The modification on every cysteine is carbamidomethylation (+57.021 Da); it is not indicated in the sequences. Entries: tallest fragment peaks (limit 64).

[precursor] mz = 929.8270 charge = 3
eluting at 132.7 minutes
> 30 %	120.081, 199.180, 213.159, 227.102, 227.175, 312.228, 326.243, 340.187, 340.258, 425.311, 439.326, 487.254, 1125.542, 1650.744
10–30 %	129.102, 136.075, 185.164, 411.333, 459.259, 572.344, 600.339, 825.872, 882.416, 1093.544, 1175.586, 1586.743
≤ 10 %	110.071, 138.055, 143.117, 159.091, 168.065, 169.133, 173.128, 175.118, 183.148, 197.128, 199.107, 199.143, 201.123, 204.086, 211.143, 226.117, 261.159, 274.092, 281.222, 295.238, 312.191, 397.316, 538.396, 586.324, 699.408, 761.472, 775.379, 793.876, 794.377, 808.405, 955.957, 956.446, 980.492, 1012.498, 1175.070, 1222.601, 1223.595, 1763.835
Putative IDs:
1) ILIVVPEIFLPSEDECGDVLVM(+15.99)RK [0.90]
Modified residues: oxidation on M22
Formula: C125H207N29O38S2
Precursor mass error: -0.2 ppm
Share of listed intensity explained: 82%
Backbone bonds with an ion: 11 of 23
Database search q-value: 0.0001
Protein: Signal peptide, CUB and EGF-like domain-containing protein 3 (SCUBE3, Q8IX30)
Residues: 842-865
Protein's organism: Homo sapiens
Order taken from the database: P6-E7, P11-D14, C16-D18, V19-K24
Fragment ions:
120.081	immonium F
129.102	y1-H2O
169.133	int VP-CO
183.148	int LP-CO
185.164	int IV-CO
197.128	int VP
199.107	int PE-CO
199.143	int VV
199.180	a2
211.143	int LP
213.159	int IV
227.102	int PE
227.175	b2
261.159	int IF
312.228	int IVV
326.243	int LIV
340.187	int PEI
340.258	b3
411.333	a4
425.311	int LIVV
439.326	b4
459.259	int VLVM(+15.99)
487.254	int PEIF
538.396	b5
600.339	int PEIFL
761.472	y6
793.876	y14-CH4SO²⁺
794.377	y14-CH4SO²⁺+i
825.872	y14²⁺
882.416	y15²⁺
955.957	y16²⁺
980.492	y17-CH4SO²⁺
1012.498	y17²⁺
1093.544	y9
1125.542	y19²⁺
1175.070	y20²⁺
1222.601	y10
1223.595	y10+i
1586.743	y14-CH4SO
1650.744	y14
1763.835	y15

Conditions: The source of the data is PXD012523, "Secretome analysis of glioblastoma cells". Sample species: Homo sapiens. The study asks which proteins glioblastoma cells secrete under hypoxia in a PERK-dependent way. Conditioned serum-free media from LN308 cells were collected after 72 h under hypoxia or normoxia, with or without the PERK inhibitor GSK2606414, and analysed by label-free shotgun proteomics. Sample conditions: strain: LN308 glioblastoma cell line; material: conditioned medium (secretome); medium: serum-free DMEM; extract: ethanol-precipitated proteins, tryptic digest. Enzyme: trypsin. The mass spectrometer used was Q Exactive, with HCD as the fragmentation method.